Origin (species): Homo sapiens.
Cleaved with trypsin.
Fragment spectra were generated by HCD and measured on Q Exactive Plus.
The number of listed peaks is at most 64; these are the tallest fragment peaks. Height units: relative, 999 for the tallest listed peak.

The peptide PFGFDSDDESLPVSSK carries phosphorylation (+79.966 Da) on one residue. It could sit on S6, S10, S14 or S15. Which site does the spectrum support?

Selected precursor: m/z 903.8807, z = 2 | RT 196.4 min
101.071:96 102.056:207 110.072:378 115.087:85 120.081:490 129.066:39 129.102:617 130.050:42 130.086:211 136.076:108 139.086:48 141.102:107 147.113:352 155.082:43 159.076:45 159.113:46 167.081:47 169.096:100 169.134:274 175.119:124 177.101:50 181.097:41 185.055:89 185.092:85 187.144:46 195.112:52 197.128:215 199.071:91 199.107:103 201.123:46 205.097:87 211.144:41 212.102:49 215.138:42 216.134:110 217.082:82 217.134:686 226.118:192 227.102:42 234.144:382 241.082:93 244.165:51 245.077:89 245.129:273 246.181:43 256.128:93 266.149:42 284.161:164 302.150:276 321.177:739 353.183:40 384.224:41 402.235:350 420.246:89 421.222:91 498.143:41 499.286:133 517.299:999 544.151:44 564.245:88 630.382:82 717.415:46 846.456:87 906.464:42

So it is S6: PFGFDS[Phospho]DDESLPVSSK. Checked against y7 at 717.415 and y8 at 846.456: S6 fits, no fit for S10. The assignment to S6 agrees with y3 at 321.177, y4 at 420.246 and y5 at 517.299, while the assignment to S14 does not. y2 at 234.144, y3 at 321.177 and y5 at 517.299 will fit S6 but will not fit S15.

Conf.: confident
Peak labels:
E immonium 102.056
F immonium 120.081
y1-H2O 129.102
y1-NH3 130.086
y1 147.113
internal PV-CO 169.134
internal FG-CO 177.101
internal PV 197.128
internal ES-H2O 199.071
internal SL 201.123
internal FG 205.097
internal LP 211.144
y2-H2O 216.134
internal ES 217.082
a2 217.134
y2 234.144
internal DE 245.077
b2 245.129
internal PVS-H2O 266.149
internal PVS 284.161
b3 302.150
y3 321.177
y4-H2O 402.235
y4 420.246
y5-H2O 499.286
y5 517.299
b5 564.245
y6 630.382
y7 717.415
y8 846.456